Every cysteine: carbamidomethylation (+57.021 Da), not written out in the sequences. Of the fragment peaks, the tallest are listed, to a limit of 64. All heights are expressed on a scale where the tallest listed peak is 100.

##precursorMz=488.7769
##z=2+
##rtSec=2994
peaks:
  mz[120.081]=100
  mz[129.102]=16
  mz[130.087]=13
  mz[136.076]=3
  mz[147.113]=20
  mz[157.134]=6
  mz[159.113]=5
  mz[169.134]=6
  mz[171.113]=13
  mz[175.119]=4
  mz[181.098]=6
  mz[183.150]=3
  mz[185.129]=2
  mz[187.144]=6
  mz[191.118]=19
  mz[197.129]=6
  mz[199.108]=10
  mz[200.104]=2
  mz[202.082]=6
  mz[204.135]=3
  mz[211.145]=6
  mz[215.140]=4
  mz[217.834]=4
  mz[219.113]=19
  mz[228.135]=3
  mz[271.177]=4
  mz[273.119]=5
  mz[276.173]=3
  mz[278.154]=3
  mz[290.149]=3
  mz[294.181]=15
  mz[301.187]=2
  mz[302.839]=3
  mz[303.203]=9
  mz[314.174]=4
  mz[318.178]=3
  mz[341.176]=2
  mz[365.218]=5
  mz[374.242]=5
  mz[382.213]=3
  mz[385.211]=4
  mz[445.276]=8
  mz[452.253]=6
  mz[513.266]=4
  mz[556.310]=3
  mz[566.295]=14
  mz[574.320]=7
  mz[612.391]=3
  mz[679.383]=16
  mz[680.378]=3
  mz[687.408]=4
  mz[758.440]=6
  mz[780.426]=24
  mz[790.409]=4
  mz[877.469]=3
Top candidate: VPTLNSAFK (near certain)
Modifications: none | Error: +0.3 ppm | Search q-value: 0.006 | From protein: Peptidyl-prolyl cis-trans isomerase (fkpA, B4EYW5) | Protein positions: 31-39 | Taxon: Proteus mirabilis | Neutral mass: 975.539 Da | Residues the ladder does not order: none
Assignments: 120.08 = immonium F, 129.10 = y1-H2O, 130.09 = y1-NH3, 147.11 = y1, 169.13 = a2, 171.11 = int PT-CO, 181.10 = int PT-H2O, 187.14 = int TL-CO, 197.13 = b2, 199.11 = int PT, 202.08 = int NS, 215.14 = int TL, 228.14 = int LN, 273.12 = int NSA, 276.17 = y2-H2O, 294.18 = y2, 365.22 = y3, 452.25 = y4, 513.27 = int PTLNS, 566.30 = y5, 679.38 = y6, 780.43 = y7, 877.47 = y8
Likely interfering peptide: FAALEAAGVK (2+), giving 219.11 = b2, 290.15 = b3, 303.20 = y3, 374.24 = y4, 445.28 = y5, 574.32 = y6, 687.41 = y7, 758.44 = y8

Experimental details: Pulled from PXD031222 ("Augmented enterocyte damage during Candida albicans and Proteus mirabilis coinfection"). The study covers Candida albicans and Proteus mirabilis HI4320. Peptides were produced with trypsin as the protease. Instrument for these spectra: Q Exactive HF.